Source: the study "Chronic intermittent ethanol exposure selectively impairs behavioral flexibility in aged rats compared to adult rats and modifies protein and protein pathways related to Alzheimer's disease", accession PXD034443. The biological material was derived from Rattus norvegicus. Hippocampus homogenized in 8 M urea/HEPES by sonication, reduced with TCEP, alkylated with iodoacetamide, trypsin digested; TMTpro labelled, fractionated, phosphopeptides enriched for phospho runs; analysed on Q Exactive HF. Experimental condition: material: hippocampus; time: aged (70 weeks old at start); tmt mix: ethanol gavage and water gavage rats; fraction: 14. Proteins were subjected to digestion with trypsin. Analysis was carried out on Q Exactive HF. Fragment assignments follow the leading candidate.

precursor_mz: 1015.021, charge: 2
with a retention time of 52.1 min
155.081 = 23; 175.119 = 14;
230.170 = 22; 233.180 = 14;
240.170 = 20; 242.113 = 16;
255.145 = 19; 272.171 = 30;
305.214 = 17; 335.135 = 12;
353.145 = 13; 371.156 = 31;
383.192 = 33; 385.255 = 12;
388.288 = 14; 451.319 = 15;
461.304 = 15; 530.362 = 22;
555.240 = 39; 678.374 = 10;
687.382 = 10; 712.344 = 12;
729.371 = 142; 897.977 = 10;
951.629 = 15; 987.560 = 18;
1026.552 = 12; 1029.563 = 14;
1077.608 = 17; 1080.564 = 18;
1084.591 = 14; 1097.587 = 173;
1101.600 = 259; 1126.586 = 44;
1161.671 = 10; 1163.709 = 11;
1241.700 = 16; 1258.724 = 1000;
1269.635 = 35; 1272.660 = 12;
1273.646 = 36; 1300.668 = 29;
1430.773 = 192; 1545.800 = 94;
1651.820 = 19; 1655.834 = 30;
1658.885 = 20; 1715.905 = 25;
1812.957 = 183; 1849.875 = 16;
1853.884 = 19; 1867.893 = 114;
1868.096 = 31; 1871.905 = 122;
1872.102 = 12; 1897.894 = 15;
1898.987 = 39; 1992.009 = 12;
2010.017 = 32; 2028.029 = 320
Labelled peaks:
- 1258.724: y8
- 1430.773: y10
- 1812.957: y14
- 729.371: y6
- 1545.800: y11
- 555.240: internal PGIDGD
- 383.192: internal PGID
- 371.156: b4
- 272.171: y2
- 1300.668: b10
- 1715.905: y13
- 155.081: internal PG
- 530.362: internal PK[+304.2071]
- 1658.885: y12
- 255.145: y2-NH3
- 987.560: internal PK[+304.2071]PSC[+57.0215]L
- 305.214: intact tag
- 242.113: internal SPG
- 1241.700: y8-NH3
- 175.119: y1
- 353.145: b4-H2O
- 385.255: y3
- 712.344: y6-NH3
- 1161.671: y7
- 678.374: y9-H2O^2
- 897.977: y14-H2O^2
- 687.382: y9^2
Peptide call: [+42.0106]-SSPGIDGDPK[+304.2071]PSC[+57.0215]LPR
Probability correct: 99%
Other contenders: none in contention
Modifications: acetylation on the N-terminus, a TMTpro tag on K10 and carbamidomethylation on C13 | Monoisotopic mass: 2028.0271 Da | Protein match: F-box/LRR-repeat protein 16 (Fbxl16, Q5MJ12) | Observed mass: 2028.027 Da | Order not shown by the fragments: S1-S2, P11-C13